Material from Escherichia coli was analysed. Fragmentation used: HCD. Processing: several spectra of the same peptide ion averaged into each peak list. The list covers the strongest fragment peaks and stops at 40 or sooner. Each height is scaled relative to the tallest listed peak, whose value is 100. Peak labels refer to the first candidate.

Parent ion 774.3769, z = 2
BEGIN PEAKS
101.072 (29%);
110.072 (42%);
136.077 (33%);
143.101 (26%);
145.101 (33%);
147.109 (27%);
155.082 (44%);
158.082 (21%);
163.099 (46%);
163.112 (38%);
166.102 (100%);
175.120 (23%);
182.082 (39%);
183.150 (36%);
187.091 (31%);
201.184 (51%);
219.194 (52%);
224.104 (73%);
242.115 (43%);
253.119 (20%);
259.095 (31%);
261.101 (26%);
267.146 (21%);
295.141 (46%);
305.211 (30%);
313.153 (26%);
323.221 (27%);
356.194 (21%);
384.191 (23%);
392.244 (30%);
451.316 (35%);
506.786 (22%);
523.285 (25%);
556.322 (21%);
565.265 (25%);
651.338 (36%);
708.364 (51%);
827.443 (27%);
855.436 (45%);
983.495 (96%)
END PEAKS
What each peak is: [(182.082, "y_1 +Y"), (253.119, "y_2 +A"), (565.265, "y_6"), (392.244, "b_1 +(itraq8)-S"), (523.285, "b_2 +M"), (651.338, "b_3 +Q"), (708.364, "b_4 +G"), (855.436, "b_5 +F"), (983.495, "b_6 +Q"), (827.443, "a_5"), (224.104, "PGS-18 internal"), (242.115, "PGS internal"), (313.153, "PGSA internal"), (384.191, "PGSAA internal"), (101.072, "imm. Q"), (136.077, "imm. Y"), (305.211, "whole tag")]
Possible sequences:
  (itraq8)-SMQGFQPGSAAY, probability 99%
PTMs: an iTRAQ 8-plex tag on the N-terminus; From protein: Intermembrane transport protein PqiB (pqiB, P43671); Species: Escherichia coli